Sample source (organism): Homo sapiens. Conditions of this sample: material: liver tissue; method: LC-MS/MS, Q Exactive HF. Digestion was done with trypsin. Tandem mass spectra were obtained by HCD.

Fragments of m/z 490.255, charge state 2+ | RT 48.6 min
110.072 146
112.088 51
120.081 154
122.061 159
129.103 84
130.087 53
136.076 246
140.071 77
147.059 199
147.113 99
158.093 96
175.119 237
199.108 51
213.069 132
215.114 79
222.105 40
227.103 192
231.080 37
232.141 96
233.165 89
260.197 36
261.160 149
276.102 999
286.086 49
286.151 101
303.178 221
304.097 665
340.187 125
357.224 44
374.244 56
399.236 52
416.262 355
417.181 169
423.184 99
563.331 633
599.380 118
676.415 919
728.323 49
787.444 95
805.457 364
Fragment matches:
Imm-R-NH3	112.088
Imm-F	120.081
a1	147.059
y1-NH3	158.093
y1	175.119
y2-NH3	215.114
y2	232.141
internal LF-CO	233.165
internal LF	261.160
a2	276.102
b2-H2O	286.086
y3-NH3	286.151
y3	303.178
b2	304.097
internal LFL	374.244
y4-NH3	399.236
y4	416.262
b3	417.181
y5	563.331
y6	676.415
y7-H2O	787.444
y7	805.457
Rank 1: (carb)-MELFLAGR
Conf.: confident
Close rivals: n/a
PTMs: carbamylation on the N-terminus
Chemical formula: C43H70N12O12S
Theoretical neutral mass: 978.4957 Da
Matched intensity: 77%
Cleavages seen: 7 of 7
Species: Homo sapiens
Residues the ladder does not order: none